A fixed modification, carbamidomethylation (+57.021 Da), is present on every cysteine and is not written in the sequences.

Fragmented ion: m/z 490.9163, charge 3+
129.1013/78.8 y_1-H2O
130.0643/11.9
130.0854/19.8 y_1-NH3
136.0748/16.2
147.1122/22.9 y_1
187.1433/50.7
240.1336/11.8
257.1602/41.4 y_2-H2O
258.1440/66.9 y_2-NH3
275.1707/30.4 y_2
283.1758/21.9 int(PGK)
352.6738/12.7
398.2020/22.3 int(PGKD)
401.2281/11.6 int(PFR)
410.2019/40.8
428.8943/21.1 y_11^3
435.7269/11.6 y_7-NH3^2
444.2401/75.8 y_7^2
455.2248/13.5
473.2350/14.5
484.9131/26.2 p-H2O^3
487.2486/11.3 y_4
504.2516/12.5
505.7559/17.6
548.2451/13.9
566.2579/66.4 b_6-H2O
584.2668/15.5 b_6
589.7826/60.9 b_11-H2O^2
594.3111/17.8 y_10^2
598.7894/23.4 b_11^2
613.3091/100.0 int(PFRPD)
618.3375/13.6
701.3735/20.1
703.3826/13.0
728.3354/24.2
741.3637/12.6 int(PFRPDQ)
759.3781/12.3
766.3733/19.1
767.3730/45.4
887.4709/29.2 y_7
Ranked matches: {"EGPGKDPFRPDQK": "90%"}
Elemental formula: C64H99N19O21
Mass error: +0.5 ppm
Explained intensity: 68%
Bonds covered: 6 of 12
Source protein: Zeta-carotene desaturase (KIW84_063968, A0A9D5A5I4)
Species: Pisum sativum
Neutral mass: 1469.727 Da
Stretches of unproven order: E1-G2, G4-D6, P7-R9, P10-D11

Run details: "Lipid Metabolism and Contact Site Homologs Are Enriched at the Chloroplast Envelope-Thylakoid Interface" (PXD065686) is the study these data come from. Sample source (organism): Lathyrus oleraceus. Digestion of the proteins employed trypsin. For these measurements the instrument was Orbitrap Eclipse.